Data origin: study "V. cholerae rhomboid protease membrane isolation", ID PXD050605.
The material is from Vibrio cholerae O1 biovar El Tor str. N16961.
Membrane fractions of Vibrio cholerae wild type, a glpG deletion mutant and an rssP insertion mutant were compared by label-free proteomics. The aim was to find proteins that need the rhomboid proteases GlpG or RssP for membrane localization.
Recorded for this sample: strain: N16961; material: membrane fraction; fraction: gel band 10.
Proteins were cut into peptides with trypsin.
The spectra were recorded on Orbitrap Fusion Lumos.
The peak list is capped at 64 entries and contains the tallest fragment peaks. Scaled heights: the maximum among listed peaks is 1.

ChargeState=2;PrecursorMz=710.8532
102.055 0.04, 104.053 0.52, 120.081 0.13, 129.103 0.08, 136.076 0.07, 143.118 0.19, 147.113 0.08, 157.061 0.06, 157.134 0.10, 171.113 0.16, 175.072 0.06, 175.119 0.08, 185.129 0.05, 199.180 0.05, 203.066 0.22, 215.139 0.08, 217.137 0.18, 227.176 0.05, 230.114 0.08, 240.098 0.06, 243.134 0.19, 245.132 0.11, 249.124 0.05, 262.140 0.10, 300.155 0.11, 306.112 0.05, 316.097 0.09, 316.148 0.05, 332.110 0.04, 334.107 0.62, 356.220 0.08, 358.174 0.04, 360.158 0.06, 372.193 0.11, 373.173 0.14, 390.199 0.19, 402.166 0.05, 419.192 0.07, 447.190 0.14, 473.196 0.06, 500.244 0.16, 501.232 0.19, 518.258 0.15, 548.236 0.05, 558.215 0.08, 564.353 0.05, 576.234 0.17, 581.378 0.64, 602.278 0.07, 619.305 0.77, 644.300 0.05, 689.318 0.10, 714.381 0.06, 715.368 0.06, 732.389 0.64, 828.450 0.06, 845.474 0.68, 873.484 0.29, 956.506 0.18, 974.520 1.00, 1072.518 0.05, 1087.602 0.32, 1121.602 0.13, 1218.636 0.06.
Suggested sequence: SDMLELLTQQDK
Match confidence: 0.99
Monoisotopic mass: 1419.6915 Da
Explained intensity: 75%
Cleavages seen: 10 of 11
Source protein: Phosphate transport regulator (VC_2441, Q9KPD1)
Organism: Vibrio cholerae
Observed mass: 1419.692 Da
Assignments: [(974.520, "y8+"), (619.305, "y5+"), (845.474, "y7+"), (732.389, "y6+"), (334.107, "b3+"), (104.053, "immonium M"), (1087.602, "y9+"), (203.066, "b2+"), (390.199, "y3+"), (243.134, "int(LE)"), (501.232, "y4-NH3+"), (956.506, "y8-H2O+"), (217.137, "int(ML-CO)"), (576.234, "b5+"), (500.244, "y4-H2O+"), (518.258, "y4+"), (373.173, "y3-NH3+"), (447.190, "b4+"), (245.132, "int(ML)"), (262.140, "y2+"), (689.318, "b6+"), (316.097, "b3-H2O+"), (147.113, "y1+"), (129.103, "y1-H2O+"), (230.114, "int(TQ)"), (356.220, "int(LEL)"), (215.139, "int(LT)"), (602.278, "y5-NH3+"), (715.368, "y6-NH3+"), (1218.636, "y10+"), (714.381, "y6-H2O+"), (360.158, "int(DML)"), (175.072, "a2+"), (828.450, "y7-NH3+"), (199.180, "int(LL-CO)"), (306.112, "a3+"), (227.176, "int(LL)"), (548.236, "a5+"), (358.174, "int(TQQ)"), (102.055, "immonium E")]
Likely also present: GLEFTYEPPVLR [z=2] - b2+ 171.113, y1+ 175.119, b3+ 300.155, y5+ 581.378, y7+ 873.484, y9+ 1121.602